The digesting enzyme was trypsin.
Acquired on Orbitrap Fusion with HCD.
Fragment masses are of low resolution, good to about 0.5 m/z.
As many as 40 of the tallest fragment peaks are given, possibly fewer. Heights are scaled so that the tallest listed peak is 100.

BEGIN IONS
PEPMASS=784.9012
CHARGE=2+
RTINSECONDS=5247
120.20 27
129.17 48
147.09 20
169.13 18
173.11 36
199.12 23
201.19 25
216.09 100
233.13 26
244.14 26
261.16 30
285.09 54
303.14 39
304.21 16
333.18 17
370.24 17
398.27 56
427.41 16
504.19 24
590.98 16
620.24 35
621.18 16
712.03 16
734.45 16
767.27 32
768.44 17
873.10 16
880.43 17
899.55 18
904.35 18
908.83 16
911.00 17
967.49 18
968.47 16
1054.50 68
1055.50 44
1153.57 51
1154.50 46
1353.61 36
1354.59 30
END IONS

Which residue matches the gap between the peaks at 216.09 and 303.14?
Between the peaks lies a gap of 87.05, matching serine (S), for which the residue mass is 87.03.

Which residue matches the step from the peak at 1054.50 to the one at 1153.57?
Gap of 99.07 observed, consistent with residue mass 99.07 for valine (V).

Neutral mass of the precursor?
1567.788 Da, calculated as (m/z − 1.00728) × 2.

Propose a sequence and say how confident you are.
#1 SQSIVSSIFSEAWK [99%]

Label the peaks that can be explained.
120.20  Imm-F
129.17  y(1)-H2O
147.09  y(1)
199.12  b(2)-NH3
216.09  b(2)
285.09  b(3)-H2O
303.14  b(3)
333.18  y(2)
398.27  b(4)-H2O
620.24  y(5)
621.18  y(5) M+1
767.27  y(6)
768.44  y(6) M+1
880.43  y(7)
967.49  y(8)
1054.50  y(9)
1055.50  y(9) M+1
1153.57  y(10)
1154.50  y(10) M+1
1353.61  y(12)
1354.59  y(12) M+1

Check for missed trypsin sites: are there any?
No site was missed.

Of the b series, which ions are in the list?
b2 and b3.